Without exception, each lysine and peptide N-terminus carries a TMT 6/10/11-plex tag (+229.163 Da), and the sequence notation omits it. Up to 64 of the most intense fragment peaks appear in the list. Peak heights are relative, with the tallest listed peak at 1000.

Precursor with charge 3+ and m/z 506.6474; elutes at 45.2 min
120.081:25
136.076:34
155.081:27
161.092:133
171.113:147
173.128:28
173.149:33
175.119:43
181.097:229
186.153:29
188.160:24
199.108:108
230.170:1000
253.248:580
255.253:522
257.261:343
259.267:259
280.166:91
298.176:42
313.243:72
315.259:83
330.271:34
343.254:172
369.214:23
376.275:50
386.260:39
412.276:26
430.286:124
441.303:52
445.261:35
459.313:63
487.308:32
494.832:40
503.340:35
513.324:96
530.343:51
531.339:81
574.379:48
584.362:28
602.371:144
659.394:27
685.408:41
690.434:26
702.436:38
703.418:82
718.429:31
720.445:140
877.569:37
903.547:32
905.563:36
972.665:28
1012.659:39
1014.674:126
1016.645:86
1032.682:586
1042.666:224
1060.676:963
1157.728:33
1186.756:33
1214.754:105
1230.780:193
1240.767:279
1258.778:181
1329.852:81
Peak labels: y2 = 161.09; whole tag = 230.17; int. PTV-H2O = 280.17; int. PTV = 298.18; a1 = 315.26; b1 = 343.25; int. PTVA = 369.21; b2-H2O = 412.28; b2 = 430.29; a3 = 503.34; b3-H2O = 513.32; b3 = 531.34; a4 = 574.38; b4-H2O = 584.36; b4 = 602.37; b5-H2O = 685.41; b5 = 703.42; a6 = 1032.68; b6-H2O = 1042.67; b6 = 1060.68; b7 = 1157.73; a8 = 1230.78; b8-H2O = 1240.77; b8 = 1258.78
Peptide matches:
- LSTATKPTVAA (very high)
Modifications: only the fixed ones
Formula: C62[13C]8H122N14[15N]2O20
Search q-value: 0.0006
From protein: 40S ribosomal protein S6 (KIW84_072990, A0A9D4VMF3)
Position in protein: 239-249
Organism: Pisum sativum

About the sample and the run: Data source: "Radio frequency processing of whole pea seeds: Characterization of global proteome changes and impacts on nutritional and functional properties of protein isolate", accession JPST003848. Sample: Lathyrus oleraceus subsp. oleraceus. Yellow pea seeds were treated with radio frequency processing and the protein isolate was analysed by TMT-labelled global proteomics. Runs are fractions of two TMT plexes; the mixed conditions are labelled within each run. Protein isolate from pea seeds, TMT labelling, fractionation into 8 fractions per plex, LC-MS/MS on Q Exactive. Experimental condition: material: seed protein isolate. The digesting enzyme was trypsin. Spectra were acquired on Q Exactive.